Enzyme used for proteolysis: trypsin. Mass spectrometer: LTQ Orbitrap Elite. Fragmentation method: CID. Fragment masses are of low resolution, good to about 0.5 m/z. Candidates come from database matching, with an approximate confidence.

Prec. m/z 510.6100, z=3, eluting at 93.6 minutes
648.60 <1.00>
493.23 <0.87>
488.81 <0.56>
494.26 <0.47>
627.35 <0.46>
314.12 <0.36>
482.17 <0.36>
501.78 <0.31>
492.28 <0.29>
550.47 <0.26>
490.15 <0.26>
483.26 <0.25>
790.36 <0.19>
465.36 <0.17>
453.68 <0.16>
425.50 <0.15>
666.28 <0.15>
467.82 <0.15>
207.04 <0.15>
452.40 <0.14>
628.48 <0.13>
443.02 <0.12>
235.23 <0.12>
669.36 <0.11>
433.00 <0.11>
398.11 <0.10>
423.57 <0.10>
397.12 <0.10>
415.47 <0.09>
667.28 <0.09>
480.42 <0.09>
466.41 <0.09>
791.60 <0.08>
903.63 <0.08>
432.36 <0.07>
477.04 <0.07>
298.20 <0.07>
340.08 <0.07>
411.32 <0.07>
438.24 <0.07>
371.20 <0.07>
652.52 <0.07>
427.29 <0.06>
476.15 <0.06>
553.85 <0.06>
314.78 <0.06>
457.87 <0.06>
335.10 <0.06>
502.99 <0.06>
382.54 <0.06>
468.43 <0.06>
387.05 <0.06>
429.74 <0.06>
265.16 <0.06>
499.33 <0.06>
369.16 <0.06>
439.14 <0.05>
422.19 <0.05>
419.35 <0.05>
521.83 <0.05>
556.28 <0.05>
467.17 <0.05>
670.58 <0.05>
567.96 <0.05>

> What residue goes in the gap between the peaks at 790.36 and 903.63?
A residue mass of 113.08, that of leucine or isoleucine (L/I), matches the observed gap of 113.27.

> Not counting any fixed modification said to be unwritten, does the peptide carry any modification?
Nope.

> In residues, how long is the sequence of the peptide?
Residues: 13.

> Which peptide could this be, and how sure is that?
SFPVPDFLPNQLR - probable, 95%

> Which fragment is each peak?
{"207.04": "a2", "235.23": "b2", "314.12": "b3-18 or y5^2+", "452.40": "b8^2+", "501.78": "y8^2+", "550.47": "y9^2+", "627.35": "y5", "628.48": "y5 M+1", "648.60": "y11^2+", "669.36": "b12-18^2+", "790.36": "b7", "903.63": "b8"}

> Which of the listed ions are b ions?
b2, b7 and b8.

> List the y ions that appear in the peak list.
y5, y8, y9 and y11.

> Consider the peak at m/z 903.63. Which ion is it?
m/z 903.63 = b8; the first 8 residues (SFPVPDFL), charge 1+.